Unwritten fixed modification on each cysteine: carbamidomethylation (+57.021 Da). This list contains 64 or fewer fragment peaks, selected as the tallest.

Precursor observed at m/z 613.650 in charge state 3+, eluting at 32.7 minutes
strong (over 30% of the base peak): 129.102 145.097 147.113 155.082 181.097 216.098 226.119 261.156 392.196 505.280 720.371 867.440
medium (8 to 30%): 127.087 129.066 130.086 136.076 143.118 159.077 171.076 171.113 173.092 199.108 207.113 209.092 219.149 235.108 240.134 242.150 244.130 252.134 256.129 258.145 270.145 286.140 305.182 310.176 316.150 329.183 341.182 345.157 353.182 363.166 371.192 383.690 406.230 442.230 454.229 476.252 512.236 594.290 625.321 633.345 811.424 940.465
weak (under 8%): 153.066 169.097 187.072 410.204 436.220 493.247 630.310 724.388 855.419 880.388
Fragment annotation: 147.113 [y1] | 261.156 [y2] | 392.196 [y3] | 505.280 [y4] | 633.345 [y5] | 720.371 [y6] | 867.440 [y7] | 173.092 [b2] | 244.130 [b3] | 341.182 [b4] | 442.230 [b5] | 129.102 [y1-H2O] | 130.086 [y1-NH3] | 155.082 [b2-H2O] | 226.119 [b3-H2O] | 855.419 [b10-H2O] | 145.097 [a2] | 143.118 [int(AV-CO)] | 159.077 [int(SA)] | 169.097 [int(AP)] | 171.113 [int(AV)] | 181.097 [int(PT-H2O)] | 199.108 [int(PT)] | 207.113 [int(FS-CO)] | 216.098 [int(SQ)] | 235.108 [int(FS)] | 240.134 [int(SAV-H2O)] | 242.150 [int(QI)] | 252.134 [int(TAP-H2O)] | 258.145 [int(SAV)] | 270.145 [int(TAP)] | 329.183 [int(SQI)] | 345.157 [int(FSQ-H2O)] | 363.166 [int(FSQ)] | 371.192 [int(TAPT)] | 476.252 [int(FSQI)]
Possible sequences:
1. ATAPTATTSAVFSQIMNK: 0.99
Mods: none
Theoretical neutral mass: 1837.9244 Da
Intensity explained: 76%
Bonds covered: 11 of 17
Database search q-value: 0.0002

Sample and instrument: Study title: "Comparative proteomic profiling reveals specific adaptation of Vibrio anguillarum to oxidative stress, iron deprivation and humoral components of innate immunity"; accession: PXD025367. The biological source of the sample is Vibrio anguillarum. The study examines how the fish pathogen Vibrio anguillarum adapts its proteome to conditions mimicking vibriosis: growth phase, oxidative stress, iron limitation and exposure to salmon serum (complement). Cell pellets and secretomes were profiled by label-free proteomics. For digestion, trypsin was used. MS2 spectra: HCD, acquired on Q Exactive.